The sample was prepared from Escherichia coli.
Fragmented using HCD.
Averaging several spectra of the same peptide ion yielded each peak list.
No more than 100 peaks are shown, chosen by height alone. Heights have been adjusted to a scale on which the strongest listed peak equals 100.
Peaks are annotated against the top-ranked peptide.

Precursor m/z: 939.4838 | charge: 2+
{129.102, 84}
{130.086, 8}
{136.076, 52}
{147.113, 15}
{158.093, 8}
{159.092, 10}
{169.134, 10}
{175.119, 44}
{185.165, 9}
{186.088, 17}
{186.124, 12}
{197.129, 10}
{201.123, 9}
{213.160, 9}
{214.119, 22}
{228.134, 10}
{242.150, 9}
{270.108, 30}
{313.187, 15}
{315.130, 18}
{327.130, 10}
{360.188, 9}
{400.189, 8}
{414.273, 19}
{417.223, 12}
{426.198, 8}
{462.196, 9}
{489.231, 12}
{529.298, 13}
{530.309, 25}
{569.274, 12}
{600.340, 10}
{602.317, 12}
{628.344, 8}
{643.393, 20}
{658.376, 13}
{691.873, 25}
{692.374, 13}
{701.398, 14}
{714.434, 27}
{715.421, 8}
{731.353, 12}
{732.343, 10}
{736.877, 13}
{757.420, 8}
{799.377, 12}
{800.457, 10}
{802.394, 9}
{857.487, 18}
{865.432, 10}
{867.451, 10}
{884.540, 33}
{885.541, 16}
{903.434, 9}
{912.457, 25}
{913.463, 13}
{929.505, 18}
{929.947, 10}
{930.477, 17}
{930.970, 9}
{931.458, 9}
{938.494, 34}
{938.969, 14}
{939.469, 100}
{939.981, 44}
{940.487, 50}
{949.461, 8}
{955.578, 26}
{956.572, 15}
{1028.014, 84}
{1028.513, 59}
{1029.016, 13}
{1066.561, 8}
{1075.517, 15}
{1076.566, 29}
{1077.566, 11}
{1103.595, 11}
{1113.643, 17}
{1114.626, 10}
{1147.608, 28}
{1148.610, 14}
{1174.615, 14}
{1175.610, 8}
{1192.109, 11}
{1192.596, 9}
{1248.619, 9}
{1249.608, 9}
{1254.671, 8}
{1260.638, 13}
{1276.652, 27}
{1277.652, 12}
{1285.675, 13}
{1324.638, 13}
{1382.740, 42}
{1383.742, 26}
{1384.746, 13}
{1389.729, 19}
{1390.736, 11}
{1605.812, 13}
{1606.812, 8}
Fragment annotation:
158.09 y_1-NH3
175.12 y_1
360.19 b_4
489.23 b_5
602.32 b_6
701.40 y_6
731.35 b_7
736.88 b_14-H2O²⁺
800.46 y_7
802.39 b_8
867.45 y_15²⁺
912.46 y_8-NH3
913.46 y_8-NH3 13C
929.51 y_8
930.48 precursor-H2O²⁺
930.97 precursor-H2O²⁺ 13C
931.46 b_9-H2O
949.46 b_9
1076.57 y_9
1077.57 y_9 13C
1147.61 y_10
1148.61 y_10 13C
1248.62 b_12
1249.61 b_12 13C
1276.65 y_11
1277.65 y_11 13C
1389.73 y_12
1390.74 y_12 13C
1605.81 y_14
1606.81 y_14 13C
Best hit: SGKSELEAFEVALENVR, 0.99
Chemical formula: C81H132N22O29 | Monoisotopic mass: 1876.9531 Da | Backbone bonds with an ion: 12 of 16 | Protein match: Small ribosomal subunit protein uS7 (rpsG, P02359) | Position in protein: 54-70 | Organism: Escherichia coli | Order taken from the database: S1-G2, L13-V16